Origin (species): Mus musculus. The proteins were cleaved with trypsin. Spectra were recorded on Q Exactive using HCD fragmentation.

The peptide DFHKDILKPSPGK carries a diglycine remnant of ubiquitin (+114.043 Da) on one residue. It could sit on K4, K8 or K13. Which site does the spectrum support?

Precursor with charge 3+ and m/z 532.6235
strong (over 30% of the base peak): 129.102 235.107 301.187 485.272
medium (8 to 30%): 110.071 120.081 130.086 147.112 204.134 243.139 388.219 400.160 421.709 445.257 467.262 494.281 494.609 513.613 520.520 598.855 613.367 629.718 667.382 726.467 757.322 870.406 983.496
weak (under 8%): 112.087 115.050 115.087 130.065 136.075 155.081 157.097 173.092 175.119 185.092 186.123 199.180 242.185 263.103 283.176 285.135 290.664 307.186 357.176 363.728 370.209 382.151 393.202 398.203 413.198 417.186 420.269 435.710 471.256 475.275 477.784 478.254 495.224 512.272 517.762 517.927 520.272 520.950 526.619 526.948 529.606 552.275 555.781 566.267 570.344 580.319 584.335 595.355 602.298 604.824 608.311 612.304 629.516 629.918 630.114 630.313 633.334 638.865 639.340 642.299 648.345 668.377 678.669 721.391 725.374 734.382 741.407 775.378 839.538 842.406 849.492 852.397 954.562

The site is K4: DFHK[+114.0429]DILKPSPGK. Modification at K4 explains y6 at 613.367, b6 at 870.406 and b7 at 983.496; modification at K8 does not. Ion(s) y3 at 301.187, y5 at 485.272 and b7 at 983.496: match for K4, no match for K13.

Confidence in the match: confident, 99%
Peak identities: 147.112 = y1 | 204.134 = y2 | 301.187 = y3 | 388.219 = y4 | 485.272 = y5 | 243.139 = y5++ | 613.367 = y6 | 307.186 = y6++ | 363.728 = y7++ | 839.538 = y8 | 420.269 = y8++ | 954.562 = y9 | 477.784 = y9++ | 598.855 = y10++ | 667.382 = y11++ | 445.257 = y11+++ | 494.281 = y12+++ | 263.103 = b2 | 400.160 = b3 | 642.299 = b4 | 757.322 = b5 | 870.406 = b6 | 435.710 = b6++ | 983.496 = b7 | 604.824 = b9++ | 648.345 = b10++ | 725.374 = b12++ | 129.102 = y1-H2O | 130.086 = y1-NH3 | 186.123 = y2-H2O | 283.176 = y3-H2O | 370.209 = y4-H2O | 467.262 = y5-H2O | 595.355 = y6-H2O | 382.151 = b3-H2O | 852.397 = b6-H2O | 639.340 = b10-H2O++ | 235.107 = a2 | 526.619 = p-H2O+++ | 526.948 = p-NH3+++ | 155.081 = internal PG | 157.097 = internal PS-CO | 185.092 = internal PS | 242.185 = internal LK | 285.135 = internal FH | 471.256 = internal K[+114.0429]DI | 584.335 = internal K[+114.0429]DIL | 608.311 = internal HK[+114.0429]DI | 110.071 = imm H | 120.081 = imm F